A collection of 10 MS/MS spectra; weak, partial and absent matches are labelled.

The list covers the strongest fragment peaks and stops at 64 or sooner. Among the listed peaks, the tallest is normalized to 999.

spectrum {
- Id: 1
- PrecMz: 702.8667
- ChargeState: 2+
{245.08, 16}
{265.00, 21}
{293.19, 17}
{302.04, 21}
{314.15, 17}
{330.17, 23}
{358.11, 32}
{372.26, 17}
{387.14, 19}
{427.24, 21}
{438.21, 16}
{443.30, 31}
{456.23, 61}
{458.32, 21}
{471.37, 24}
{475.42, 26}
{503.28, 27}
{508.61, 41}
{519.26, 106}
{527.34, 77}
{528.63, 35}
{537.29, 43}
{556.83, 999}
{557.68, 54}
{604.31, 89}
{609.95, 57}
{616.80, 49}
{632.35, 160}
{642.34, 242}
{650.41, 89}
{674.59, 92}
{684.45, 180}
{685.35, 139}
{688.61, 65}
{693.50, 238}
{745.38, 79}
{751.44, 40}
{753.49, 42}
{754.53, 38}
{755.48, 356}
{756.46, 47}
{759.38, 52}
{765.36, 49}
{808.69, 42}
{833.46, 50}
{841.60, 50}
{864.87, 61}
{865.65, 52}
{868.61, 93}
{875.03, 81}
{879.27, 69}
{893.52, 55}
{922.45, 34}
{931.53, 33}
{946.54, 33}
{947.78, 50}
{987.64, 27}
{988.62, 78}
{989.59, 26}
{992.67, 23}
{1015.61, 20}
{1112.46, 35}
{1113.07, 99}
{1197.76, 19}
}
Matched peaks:
  456.23 y3
  527.34 y4
  642.34 y5
  755.48 y6
  868.61 y7
  1015.61 y8
  556.83 y9(2+)
  293.19 b2
  537.29 b4
  650.41 b5
  372.26 b3-H2O
  519.26 b4-H2O
  632.35 b5-H2O
  745.38 b6-H2O
  931.53 b8-H2O
  756.46 y6 13C
First choice: EYPFILDAFQR[+6.0201]
Reliability: 99%
Molecular formula: C61[13C]6H95N15O18
Theoretical neutral mass: 1403.7181 Da
Intensity explained: 50%
Organism: Homo sapiens

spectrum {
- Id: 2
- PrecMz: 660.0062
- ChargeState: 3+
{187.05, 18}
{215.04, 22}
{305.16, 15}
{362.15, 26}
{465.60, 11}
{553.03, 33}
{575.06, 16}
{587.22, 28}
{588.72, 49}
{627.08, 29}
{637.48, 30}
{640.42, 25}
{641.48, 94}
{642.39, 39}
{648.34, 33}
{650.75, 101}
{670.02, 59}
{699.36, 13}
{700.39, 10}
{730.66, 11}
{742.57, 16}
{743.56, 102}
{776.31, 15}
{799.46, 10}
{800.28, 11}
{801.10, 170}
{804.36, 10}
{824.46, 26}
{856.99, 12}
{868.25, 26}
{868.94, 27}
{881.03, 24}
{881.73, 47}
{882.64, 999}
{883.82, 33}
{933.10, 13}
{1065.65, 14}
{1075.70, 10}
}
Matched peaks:
  743.56 y13(2+)
  801.10 y14(2+)
  882.64 y15(2+)
  588.72 y15(3+)
  215.04 b2
First choice: TLYDFPGNDAEDLPFK[+4.0251]K[+4.0251]
Reliability: 90%
Molecular formula: C91H124[2H]8N20O29
Theoretical neutral mass: 1976.9971 Da
Intensity explained: 60%
Organism: Homo sapiens

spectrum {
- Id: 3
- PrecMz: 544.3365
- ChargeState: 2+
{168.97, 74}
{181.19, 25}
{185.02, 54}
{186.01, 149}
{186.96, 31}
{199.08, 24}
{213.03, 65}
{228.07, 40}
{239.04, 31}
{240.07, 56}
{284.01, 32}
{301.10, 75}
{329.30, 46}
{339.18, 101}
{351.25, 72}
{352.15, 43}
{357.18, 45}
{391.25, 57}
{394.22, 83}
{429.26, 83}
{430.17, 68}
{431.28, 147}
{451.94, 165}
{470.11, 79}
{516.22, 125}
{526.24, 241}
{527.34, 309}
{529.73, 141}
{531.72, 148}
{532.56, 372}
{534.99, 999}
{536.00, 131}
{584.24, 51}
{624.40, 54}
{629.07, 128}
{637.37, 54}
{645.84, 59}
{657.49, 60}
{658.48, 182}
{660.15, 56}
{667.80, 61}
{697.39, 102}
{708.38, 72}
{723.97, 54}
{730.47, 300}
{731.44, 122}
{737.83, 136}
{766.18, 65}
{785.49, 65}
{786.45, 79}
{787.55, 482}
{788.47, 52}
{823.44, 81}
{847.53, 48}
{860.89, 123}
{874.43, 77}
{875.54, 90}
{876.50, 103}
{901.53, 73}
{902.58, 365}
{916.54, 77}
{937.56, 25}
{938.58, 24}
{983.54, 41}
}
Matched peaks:
  351.25 y3
  787.55 y7
  394.22 y7(2+)
  902.58 y8
  451.94 y8(2+)
  186.01 b2
  301.10 b3
  624.40 b6
  937.56 b9
  168.97 b2-NH3
  284.01 b3-NH3
  534.99 p-H2O(2+)
  788.47 y7 13C
First choice: NADPILISLK[+4.0251]
Reliability: 95%
Molecular formula: C49H82[2H]4N12O15
Theoretical neutral mass: 1086.6587 Da
Intensity explained: 35%
Organism: Homo sapiens

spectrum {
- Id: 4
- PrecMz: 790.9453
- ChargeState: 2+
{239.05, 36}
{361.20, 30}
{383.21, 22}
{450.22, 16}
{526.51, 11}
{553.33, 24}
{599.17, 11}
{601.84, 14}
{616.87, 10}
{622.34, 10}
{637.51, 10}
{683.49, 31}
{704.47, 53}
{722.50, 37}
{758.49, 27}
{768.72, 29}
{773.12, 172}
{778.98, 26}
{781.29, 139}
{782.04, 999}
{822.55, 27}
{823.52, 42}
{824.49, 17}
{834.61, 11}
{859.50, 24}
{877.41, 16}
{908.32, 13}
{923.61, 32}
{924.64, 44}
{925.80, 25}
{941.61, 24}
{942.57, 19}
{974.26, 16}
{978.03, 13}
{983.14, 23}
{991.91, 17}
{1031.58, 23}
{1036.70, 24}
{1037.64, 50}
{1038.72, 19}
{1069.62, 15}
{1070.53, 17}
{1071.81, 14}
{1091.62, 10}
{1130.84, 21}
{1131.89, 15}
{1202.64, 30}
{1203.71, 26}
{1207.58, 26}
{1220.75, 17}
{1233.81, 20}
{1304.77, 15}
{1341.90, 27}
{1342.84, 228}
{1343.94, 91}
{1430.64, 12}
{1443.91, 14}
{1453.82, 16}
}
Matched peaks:
  361.20 y3
  704.47 y6
  1031.58 y9
  1130.84 y10
  1342.84 y12
  722.50 y13(2+)
  239.05 b2
  859.50 b8-H2O
  1202.64 b11-H2O
  782.04 p-H2O(2+)
  1131.89 y10 13C
  1203.71 b11-H2O 13C
  1343.94 y12 13C
First choice: HTPDVVLDTLEPLK[+4.0251]
Reliability: 99%
Molecular formula: C71H113[2H]4N17O23
Theoretical neutral mass: 1579.8759 Da
Intensity explained: 58%
Organism: Homo sapiens

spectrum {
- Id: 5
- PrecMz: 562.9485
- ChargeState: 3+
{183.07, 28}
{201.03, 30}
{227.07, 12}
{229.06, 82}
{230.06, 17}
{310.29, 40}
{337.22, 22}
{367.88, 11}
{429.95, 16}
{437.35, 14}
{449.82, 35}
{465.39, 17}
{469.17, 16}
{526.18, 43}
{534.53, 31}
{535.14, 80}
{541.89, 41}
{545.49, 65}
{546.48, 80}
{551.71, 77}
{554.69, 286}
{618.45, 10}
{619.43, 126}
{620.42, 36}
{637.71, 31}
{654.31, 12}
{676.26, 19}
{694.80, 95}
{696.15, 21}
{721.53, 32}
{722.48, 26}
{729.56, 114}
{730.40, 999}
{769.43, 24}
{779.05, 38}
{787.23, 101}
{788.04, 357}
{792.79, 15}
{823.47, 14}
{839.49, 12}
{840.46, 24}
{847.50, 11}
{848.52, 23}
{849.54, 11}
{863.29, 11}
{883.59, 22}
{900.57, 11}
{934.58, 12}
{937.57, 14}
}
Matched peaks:
  619.43 y5
  310.29 y5(2+)
  848.52 y7
  694.80 y11(2+)
  729.56 y12(2+)
  787.23 y13(2+)
  229.06 b2
  535.14 b9(2+)
  201.03 a2
  620.42 y5 13C
  849.54 y7 13C
First choice: LDADK[+4.0251]YENDPELEK[+4.0251]
Reliability: 65%

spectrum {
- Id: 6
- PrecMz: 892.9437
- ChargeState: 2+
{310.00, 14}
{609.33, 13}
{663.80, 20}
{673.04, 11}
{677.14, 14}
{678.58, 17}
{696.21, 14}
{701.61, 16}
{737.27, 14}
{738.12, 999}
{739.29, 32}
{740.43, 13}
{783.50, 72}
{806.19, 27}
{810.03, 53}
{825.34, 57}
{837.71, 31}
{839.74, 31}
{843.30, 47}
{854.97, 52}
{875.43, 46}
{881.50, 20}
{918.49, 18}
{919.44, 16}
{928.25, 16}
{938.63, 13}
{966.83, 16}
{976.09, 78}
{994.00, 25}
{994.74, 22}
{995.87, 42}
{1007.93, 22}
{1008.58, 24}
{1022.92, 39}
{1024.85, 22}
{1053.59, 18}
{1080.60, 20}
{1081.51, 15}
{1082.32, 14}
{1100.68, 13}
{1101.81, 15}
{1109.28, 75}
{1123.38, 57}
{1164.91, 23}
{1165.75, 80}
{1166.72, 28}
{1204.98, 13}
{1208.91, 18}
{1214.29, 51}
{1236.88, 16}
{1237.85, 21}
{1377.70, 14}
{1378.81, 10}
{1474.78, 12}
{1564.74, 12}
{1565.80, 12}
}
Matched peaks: none made
First choice: no confident match

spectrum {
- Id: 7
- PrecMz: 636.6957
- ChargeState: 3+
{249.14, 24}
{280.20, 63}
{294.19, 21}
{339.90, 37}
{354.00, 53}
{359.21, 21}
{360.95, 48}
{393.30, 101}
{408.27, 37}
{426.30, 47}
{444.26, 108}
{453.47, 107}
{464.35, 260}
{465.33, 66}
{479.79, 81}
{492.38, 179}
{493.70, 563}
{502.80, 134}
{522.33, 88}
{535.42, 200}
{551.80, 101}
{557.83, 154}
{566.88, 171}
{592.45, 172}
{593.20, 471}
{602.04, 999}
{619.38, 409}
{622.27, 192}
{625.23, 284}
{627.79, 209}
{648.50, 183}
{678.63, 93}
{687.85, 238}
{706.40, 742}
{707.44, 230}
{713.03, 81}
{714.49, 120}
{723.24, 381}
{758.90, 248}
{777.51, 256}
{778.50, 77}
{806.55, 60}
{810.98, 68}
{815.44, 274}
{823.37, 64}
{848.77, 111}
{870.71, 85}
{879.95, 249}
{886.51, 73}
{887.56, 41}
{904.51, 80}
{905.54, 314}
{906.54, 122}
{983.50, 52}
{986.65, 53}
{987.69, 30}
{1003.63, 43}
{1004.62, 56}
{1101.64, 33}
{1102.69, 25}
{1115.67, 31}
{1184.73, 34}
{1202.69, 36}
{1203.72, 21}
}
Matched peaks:
  280.20 y2
  393.30 y3
  464.35 y4
  535.42 y5
  648.50 y6
  777.51 y7
  905.54 y8
  1004.62 y9
  1202.69 y11
  602.04 y11(2+)
  294.19 b3
  522.33 b5
  706.40 b7
  904.51 b9
  1003.63 b10
  687.85 b13(2+)
  723.24 b14(2+)
  758.90 b15(2+)
  815.44 b16(2+)
  879.95 b17(2+)
  986.65 y9-H2O
  1184.73 y11-H2O
  848.77 y16-H2O(2+)
  886.51 b9-H2O
  678.63 b13-H2O(2+)
  870.71 b17-H2O(2+)
  465.33 y4 13C
  707.44 b7 13C
  778.50 y7 13C
  906.54 y8 13C
  987.69 y9-H2O 13C
  1203.72 y11 13C
First choice: GHVDILAPTVQELAALEK[+4.0251]
Reliability: 99%
Molecular formula: C85H138[2H]4N22O27
Theoretical neutral mass: 1907.0666 Da
Intensity explained: 58%
Organism: Homo sapiens

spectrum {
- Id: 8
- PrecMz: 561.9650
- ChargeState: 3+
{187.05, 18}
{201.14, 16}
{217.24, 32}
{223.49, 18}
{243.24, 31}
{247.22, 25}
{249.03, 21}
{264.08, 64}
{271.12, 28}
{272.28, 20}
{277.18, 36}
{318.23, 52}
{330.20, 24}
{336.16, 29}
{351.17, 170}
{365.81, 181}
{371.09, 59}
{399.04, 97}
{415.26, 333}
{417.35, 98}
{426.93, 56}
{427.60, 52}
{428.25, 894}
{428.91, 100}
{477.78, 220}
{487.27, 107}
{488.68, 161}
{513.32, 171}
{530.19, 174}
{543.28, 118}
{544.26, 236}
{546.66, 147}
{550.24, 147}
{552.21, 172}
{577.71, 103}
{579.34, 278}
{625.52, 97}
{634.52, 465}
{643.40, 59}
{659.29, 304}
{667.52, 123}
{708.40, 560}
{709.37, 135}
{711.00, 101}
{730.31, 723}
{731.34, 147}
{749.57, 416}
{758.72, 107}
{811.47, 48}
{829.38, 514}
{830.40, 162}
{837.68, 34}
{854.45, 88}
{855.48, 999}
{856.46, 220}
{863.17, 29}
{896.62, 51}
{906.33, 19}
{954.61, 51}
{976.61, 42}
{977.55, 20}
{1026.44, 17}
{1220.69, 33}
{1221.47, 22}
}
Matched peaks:
  264.08 y2
  351.17 y3
  579.34 y5
  708.40 y6
  855.48 y7
  428.25 y7(2+)
  954.61 y8
  477.78 y8(2+)
  513.32 y9(2+)
  577.71 y10(2+)
  634.52 y11(2+)
  749.57 y13(2+)
  187.05 b2
  318.23 b3
  530.19 b5
  659.29 b6
  730.31 b7
  365.81 b7(2+)
  829.38 b8
  415.26 b8(2+)
  976.61 b9
  488.68 b9(2+)
  1220.69 b11
  667.52 b12(2+)
  711.00 b13(2+)
  247.22 y2-NH3
  625.52 y11-H2O(2+)
  811.47 b8-H2O
  544.26 b10-H2O(2+)
  709.37 y6 13C
  731.34 b7 13C
  830.40 b8 13C
  856.46 y7 13C
  977.55 b9 13C
First choice: ADMVIEAVFEDLSLK[+4.0251]
Reliability: 99%
Molecular formula: C75H118[2H]4N16O25S
Theoretical neutral mass: 1682.8739 Da
Intensity explained: 82%
Organism: Homo sapiens

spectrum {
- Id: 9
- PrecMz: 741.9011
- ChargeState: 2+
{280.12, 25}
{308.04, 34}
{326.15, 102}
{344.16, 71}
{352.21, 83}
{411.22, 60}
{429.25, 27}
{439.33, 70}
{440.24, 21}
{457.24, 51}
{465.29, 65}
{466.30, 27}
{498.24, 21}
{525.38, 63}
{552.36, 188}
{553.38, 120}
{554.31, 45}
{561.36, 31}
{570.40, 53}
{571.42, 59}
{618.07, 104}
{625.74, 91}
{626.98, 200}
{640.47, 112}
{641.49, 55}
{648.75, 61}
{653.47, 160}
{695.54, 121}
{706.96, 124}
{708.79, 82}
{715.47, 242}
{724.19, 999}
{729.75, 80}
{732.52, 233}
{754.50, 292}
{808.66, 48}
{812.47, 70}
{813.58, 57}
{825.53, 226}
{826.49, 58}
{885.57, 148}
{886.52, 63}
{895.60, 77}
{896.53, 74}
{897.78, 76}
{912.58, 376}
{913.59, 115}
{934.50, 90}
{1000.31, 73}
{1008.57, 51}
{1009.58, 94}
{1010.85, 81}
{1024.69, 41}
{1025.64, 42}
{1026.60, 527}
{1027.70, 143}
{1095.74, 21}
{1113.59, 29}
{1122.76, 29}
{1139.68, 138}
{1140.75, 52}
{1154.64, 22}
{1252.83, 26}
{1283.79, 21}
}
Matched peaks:
  352.21 y3
  465.29 y4
  552.36 y5
  653.47 y6
  754.50 y7
  825.53 y8
  912.58 y9
  1026.60 y10
  1139.68 y11
  570.40 y11(2+)
  1252.83 y12
  626.98 y12(2+)
  344.16 b3
  457.24 b4
  571.42 b5
  895.60 y9-NH3
  1008.57 y10-H2O
  1009.58 y10-NH3
  618.07 y12-H2O(2+)
  326.15 b3-H2O
  439.33 b4-H2O
  640.47 b6-H2O
  812.47 b8-H2O
  1113.59 b11-H2O
  429.25 a4
  440.24 b4-H2O 13C
  466.30 y4 13C
  826.49 y8 13C
  913.59 y9 13C
  1027.70 y10 13C
  1140.75 y11 13C
First choice: ETLLNSATTSLNSK[+4.0251]
Reliability: 99%
Molecular formula: C61H103[2H]4N17O25
Theoretical neutral mass: 1481.7875 Da
Intensity explained: 52%
Organism: Homo sapiens

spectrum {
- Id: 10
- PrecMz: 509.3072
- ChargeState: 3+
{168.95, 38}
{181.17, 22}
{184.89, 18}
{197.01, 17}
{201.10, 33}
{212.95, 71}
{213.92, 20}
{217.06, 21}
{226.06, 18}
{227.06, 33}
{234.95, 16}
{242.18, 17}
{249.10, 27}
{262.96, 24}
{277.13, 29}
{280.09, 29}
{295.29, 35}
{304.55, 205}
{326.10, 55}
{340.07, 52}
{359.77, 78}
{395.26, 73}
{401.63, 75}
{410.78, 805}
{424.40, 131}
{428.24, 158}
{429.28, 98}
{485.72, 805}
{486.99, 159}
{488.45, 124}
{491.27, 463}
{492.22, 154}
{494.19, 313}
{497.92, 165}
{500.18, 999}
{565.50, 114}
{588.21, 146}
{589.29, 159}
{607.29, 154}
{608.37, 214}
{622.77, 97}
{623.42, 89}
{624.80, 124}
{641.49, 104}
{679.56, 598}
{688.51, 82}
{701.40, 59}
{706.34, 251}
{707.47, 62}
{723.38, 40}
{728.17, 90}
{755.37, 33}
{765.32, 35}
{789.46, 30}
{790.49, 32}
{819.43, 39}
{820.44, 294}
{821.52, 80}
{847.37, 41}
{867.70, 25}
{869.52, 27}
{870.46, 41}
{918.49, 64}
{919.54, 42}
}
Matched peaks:
  280.09 y2
  608.37 y5
  723.38 y6
  820.44 y7
  410.78 y7(2+)
  565.50 y10(2+)
  622.77 y11(2+)
  679.56 y12(2+)
  728.17 y13(2+)
  485.72 y13(3+)
  168.95 b2
  607.29 b6
  706.34 b7
  918.49 b9
  688.51 b13(2+)
  395.26 y3-NH3
  589.29 b6-H2O
  707.47 b7 13C
  821.52 y7 13C
First choice: APLDIPVPDPVK[+4.0251]EK[+4.0251]
Reliability: 99%
Molecular formula: C70H108[2H]8N16O21
Theoretical neutral mass: 1524.9003 Da
Intensity explained: 47%
Organism: Homo sapiens

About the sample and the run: Sample: Homo sapiens. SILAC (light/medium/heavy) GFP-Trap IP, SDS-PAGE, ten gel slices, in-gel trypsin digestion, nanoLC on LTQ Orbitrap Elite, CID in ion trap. Cleavage enzyme: trypsin. The instrument used was LTQ Orbitrap Elite. Fragment tolerance: 0.5 m/z.